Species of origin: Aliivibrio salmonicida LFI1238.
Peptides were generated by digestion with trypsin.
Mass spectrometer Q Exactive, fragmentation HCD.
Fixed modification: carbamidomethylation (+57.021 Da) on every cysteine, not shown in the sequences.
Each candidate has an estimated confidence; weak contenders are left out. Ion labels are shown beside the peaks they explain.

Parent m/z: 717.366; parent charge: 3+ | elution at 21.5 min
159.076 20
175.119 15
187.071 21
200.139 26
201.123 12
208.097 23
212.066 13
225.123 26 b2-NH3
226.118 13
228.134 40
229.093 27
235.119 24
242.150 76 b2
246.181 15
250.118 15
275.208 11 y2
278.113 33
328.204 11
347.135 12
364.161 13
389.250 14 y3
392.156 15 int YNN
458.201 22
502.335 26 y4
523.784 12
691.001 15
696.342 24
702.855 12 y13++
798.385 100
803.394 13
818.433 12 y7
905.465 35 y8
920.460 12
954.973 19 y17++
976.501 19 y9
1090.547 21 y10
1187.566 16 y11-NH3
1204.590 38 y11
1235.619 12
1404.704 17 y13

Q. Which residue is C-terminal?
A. Lysine (K).

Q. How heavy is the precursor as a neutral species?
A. In daltons, 2149.076, from (m/z − 1.00728) × 3.

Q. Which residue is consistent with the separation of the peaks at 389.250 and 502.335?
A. The step is 113.085; leucine or isoleucine (L/I) has residue mass 113.084 and matches it.

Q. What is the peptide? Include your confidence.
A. LQYNNLSINNASNSDINKK
Estimated probability: 0.99

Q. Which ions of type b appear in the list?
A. b2.

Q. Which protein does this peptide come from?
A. Exported protein, putative phage protein (VSAL_I1922, B6EGM7), residues 556 to 574.

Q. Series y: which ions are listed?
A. y2, y3, y4, y7, y8, y9, y10, y11, y13 and y17.